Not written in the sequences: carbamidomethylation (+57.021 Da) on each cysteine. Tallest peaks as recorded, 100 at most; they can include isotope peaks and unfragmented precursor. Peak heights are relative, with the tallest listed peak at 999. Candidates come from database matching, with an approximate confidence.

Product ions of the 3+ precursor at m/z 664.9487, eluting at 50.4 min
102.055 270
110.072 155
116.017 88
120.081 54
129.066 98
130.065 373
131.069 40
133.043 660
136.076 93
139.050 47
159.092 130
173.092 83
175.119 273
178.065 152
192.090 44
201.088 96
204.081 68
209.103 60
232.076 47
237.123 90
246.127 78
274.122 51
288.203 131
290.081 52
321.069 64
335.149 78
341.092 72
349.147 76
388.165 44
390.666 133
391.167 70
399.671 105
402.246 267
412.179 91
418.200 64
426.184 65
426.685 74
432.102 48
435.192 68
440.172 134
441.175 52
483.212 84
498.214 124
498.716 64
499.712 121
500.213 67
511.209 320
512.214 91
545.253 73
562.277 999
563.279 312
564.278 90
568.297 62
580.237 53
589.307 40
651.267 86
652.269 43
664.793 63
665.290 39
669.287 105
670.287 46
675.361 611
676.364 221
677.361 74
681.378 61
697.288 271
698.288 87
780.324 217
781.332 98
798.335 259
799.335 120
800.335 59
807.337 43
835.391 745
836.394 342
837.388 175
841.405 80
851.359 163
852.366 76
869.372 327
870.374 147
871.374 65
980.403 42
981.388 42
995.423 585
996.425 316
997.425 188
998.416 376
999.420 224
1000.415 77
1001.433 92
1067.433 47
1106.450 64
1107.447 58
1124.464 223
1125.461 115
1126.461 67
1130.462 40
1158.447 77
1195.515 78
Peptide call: CAAHAWTAECCLCNLR
Reliability: 99%
Modified residues: only the fixed ones | Molecular formula: C80H125N27O25S4 | Precursor mass error: +1.0 ppm | Intensity explained: 83% | Bonds covered: 13 of 15 | From protein: Lysine-specific demethylase 4B (KDM4B, O94953) | Organism: Homo sapiens | Order taken from the database: C1-A2, A3-H4
Interpreted peaks:
mz,ion
562.277,y4
835.391,y6
133.043,a1
675.361,y5
995.423,y7
998.416,b9
836.394,y6 iso1
869.372,b8
511.209,b5
996.425,y7 iso1
563.279,y4 iso1
175.119,y1
697.288,b6
102.055,immonium E
402.246,y3
798.335,b7
999.420,b9 iso1
1124.464,y8
676.364,y5 iso1
780.324,b7-H2O
997.425,y7 iso2
851.359,b8-H2O
110.072,immonium H
870.374,b8 iso1
440.172,b4
390.666,b7-H2O++
288.203,y2
159.092,immonium W
498.214,y7++
499.712,b9++
799.335,b7 iso1
1125.461,y8 iso1
399.671,b7++
781.332,b7-H2O iso1
201.088,int. AE
412.179,a4
512.214,b5 iso1
564.278,y4 iso2
698.288,b6 iso1
483.212,a5
173.092,int. TA
246.127,int. CL-CO
1158.447,b10
1000.415,b9 iso2
852.366,b8-H2O iso1
349.147,b6++
677.361,y5 iso2
545.253,y4-NH3
391.167,b7-H2O++ iso1
435.192,b8++
204.081,a2
1126.461,y8 iso2
500.213,b9++ iso1
871.374,b8 iso2
426.184,b8-H2O++
498.716,y7++ iso1
1106.450,y8-H2O
321.069,int. CC
418.200,y6++
209.103,int. AH
800.335,b7 iso2
1107.447,y8-H2O iso1
441.175,b4 iso1
290.081,int. EC
274.122,int. CL
232.076,b2
388.165,int. LCN
980.403,b9-H2O

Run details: The sample was taken from Homo sapiens. Sample details: extract: whole proteome; method: triplex SILAC (light/medium/heavy), basic reversed-phase fractionation, Q Exactive; silac mix: light DMSO, medium lenalidomide 1 uM, heavy lenalidomide 10 uM; fraction: 06. Proteins were digested with trypsin. The experiment used HCD for fragmentation.